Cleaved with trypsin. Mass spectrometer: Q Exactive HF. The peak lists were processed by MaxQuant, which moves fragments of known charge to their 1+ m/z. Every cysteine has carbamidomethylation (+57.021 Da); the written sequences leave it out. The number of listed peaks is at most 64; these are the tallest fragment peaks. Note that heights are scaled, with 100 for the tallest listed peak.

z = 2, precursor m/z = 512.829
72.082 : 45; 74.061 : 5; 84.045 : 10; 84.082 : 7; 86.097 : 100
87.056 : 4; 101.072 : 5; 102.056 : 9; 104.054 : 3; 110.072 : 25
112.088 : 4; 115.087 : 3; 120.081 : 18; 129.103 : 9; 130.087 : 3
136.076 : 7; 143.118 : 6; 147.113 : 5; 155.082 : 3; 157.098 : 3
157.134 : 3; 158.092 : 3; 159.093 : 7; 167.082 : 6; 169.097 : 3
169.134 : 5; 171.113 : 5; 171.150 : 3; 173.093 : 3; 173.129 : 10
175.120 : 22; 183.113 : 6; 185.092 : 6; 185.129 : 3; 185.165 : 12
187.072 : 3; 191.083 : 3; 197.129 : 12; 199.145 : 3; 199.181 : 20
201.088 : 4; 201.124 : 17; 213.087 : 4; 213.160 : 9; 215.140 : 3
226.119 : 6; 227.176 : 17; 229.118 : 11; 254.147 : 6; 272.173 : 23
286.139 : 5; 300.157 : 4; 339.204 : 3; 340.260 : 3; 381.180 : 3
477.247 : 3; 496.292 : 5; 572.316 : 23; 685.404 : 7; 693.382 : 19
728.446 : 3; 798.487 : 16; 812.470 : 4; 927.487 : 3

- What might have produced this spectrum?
  1) LIILPQATR: 0.95

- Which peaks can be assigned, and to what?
  Imm-T at 74.061, Imm-Q-NH3 at 84.045, Imm-L/I at 86.097, Imm-Q at 101.072, Imm-R-NH3 at 112.088, y1-NH3+ at 158.092, y1+ at 175.120, a2+ at 199.181, b2+ at 227.176, int(LPQ) at 339.204, b3+ at 340.260, y5+ at 572.316, y6+ at 685.404, y7+ at 798.487